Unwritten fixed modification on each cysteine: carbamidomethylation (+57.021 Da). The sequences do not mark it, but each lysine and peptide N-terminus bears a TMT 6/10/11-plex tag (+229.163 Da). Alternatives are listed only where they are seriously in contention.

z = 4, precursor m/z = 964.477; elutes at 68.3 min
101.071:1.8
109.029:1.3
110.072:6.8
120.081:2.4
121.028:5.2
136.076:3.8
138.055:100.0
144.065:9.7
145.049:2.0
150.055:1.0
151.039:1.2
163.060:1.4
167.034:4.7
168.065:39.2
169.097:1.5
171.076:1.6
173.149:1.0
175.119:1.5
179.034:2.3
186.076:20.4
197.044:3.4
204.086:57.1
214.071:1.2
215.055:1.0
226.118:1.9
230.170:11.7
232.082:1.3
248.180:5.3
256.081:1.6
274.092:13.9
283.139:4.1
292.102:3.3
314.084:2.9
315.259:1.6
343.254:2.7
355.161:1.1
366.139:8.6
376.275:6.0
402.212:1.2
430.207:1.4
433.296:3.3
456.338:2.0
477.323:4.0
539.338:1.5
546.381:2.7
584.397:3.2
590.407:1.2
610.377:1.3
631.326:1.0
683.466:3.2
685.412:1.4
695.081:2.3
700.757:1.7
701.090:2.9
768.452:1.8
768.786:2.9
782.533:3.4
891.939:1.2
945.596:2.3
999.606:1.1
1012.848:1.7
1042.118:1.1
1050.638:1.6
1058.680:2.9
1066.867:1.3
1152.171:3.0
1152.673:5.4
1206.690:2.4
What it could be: {"LLQVVYLHSNNITK with an N-glycan of about 1753 Da, composition not settled, taking the precursor as the M+2 isotope peak": "90%"}
Labelled peaks: [(101.071, "immonium Q"), (110.072, "immonium H"), (136.076, "immonium Y"), (138.055, "HexNAc fragment"), (144.065, "HexNAc fragment"), (168.065, "HexNAc-2H2O"), (186.076, "HexNAc-H2O"), (204.086, "HexNAc"), (230.170, "tag ion"), (315.259, "a1"), (343.254, "b1"), (366.139, "HexHexNAc"), (376.275, "y1"), (456.338, "b2"), (477.323, "y2"), (584.397, "b3"), (590.407, "y3"), (683.466, "b4"), (700.757, "Y0(3+)"), (701.090, "Y0(3+) M+1"), (768.452, "Y1(3+)"), (768.786, "Y1(3+) M+1"), (782.533, "b5"), (945.596, "b6"), (1050.638, "Y0(2+)"), (1058.680, "b7"), (1152.171, "Y1(2+)"), (1152.673, "Y1(2+) M+1")]

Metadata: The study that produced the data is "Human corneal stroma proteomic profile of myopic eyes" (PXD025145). The sample material stems from Homo sapiens. Sample conditions: run type: fraction series; material: corneal stroma tissue (surgical lenticule); clinical group: myopia; tmt channels: low myopia (3 pools) and high myopia (3 pools); fraction: fraction 14. Protein digestion was performed with trypsin. Which instrument and fragmentation? Q Exactive and HCD.